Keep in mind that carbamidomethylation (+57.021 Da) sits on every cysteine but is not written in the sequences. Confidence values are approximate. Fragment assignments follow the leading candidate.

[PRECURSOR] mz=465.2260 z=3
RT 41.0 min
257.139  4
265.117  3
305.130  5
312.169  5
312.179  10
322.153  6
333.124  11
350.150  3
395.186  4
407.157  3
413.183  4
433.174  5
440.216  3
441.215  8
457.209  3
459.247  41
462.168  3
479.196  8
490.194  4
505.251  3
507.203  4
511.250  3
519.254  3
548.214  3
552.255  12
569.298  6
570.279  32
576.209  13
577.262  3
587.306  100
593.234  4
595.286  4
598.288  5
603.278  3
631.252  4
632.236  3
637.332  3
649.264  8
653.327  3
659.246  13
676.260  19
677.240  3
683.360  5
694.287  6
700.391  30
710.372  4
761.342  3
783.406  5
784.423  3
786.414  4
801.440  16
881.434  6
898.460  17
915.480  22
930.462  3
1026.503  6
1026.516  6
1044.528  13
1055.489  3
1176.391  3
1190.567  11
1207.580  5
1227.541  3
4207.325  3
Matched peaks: 312.179 y2 +HR, 459.247 y3 +F, 587.306 y4 +Q, 700.391 y5 +L, 801.440 y6 +T, 915.480 y7 +N, 1044.528 y8 +E, 1207.580 y9 +Y, 350.150 b2 +WY, 479.196 b3 +E, 593.234 b4 +N, 694.287 b5 +T, 569.298 y4-H2O, 570.279 y4-NH3, 683.360 y5-NH3, 784.423 y6-NH3, 898.460 y7-NH3, 1026.516 y8-H2O, 1190.567 y9-NH3, 595.286 y9-H2O²⁺, 576.209 b4-NH3, 322.153 a2, 407.157 int(YEN)
Call: WYENTLQFHR
Assignment confidence: firm, 99%
Mods: none
Elemental formula: C65H88N18O17
Calculated mass: 1392.6575 Da
Precursor error: -0.9 ppm
Intensity explained: 65%

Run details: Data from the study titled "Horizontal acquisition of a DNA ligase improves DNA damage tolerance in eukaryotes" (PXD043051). The sample comes from Adineta vaga. The protein sample was treated with trypsin for digestion. Which instrument? timsTOF Pro.